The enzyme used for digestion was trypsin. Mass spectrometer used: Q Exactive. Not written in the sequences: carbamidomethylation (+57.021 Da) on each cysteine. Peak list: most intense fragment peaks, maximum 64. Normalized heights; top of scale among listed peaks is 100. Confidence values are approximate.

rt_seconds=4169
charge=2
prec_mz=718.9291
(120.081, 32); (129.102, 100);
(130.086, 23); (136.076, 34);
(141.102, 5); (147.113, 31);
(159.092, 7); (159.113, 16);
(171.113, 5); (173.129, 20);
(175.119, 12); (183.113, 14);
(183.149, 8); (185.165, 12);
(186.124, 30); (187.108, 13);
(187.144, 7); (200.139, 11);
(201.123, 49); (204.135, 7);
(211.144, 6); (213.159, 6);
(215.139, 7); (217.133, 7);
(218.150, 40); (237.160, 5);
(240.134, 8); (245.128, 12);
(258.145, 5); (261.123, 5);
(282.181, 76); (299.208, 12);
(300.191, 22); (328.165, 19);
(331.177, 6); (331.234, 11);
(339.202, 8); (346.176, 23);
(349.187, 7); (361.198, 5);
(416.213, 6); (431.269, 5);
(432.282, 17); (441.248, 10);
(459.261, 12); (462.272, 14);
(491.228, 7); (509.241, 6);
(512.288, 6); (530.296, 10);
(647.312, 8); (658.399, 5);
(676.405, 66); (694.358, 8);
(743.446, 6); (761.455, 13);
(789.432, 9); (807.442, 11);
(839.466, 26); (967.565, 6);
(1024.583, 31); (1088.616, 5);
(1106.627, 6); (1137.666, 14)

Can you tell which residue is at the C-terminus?
K, that is, lysine.

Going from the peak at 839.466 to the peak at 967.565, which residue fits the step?
A gap of 128.099 fits lysine (K), residue mass 128.095.

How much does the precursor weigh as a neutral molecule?
Taking the proton mass 1.00728 off the m/z and then multiplying by 2 gives 1435.844 Da.

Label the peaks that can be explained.
imm(F) = 120.081, y(1)-H2O = 129.102, y(1)-NH3 = 130.086, imm(Y) = 136.076, y(1) = 147.113, int. SV-CO = 159.113, int. LG = 171.113, a(2) = 173.129, b(2)-H2O = 183.113, int. VL-CO = 185.165, int. GK = 186.124, int. SV = 187.108, int. TI-CO = 187.144, y(2)-H2O = 200.139, b(2) = 201.123, int. VL = 213.159, int. TI = 215.139, int. PF-CO = 217.133, y(2) = 218.150, int. PF = 245.128, int. YP = 261.123, b(3)-H2O = 282.181, int. LGK = 299.208, b(3) = 300.191, int. PFT-H2O = 328.165, y(3) = 331.234, int. PFT = 346.176, int. GKY = 349.187, y(4) = 432.282, int. PFTI = 459.261, int. LGKY = 462.272, int. YPFT = 509.241, int. PFTIA = 530.296, y(6)-H2O = 658.399, y(6) = 676.405, b(7)-H2O = 743.446, b(7) = 761.455, y(7) = 839.466, y(8) = 967.565, y(9) = 1024.583, b(10)-H2O = 1088.616, b(10) = 1106.627, y(10) = 1137.666

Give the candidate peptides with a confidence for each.
LSVLGKYPFTIAK (confidence 0.99)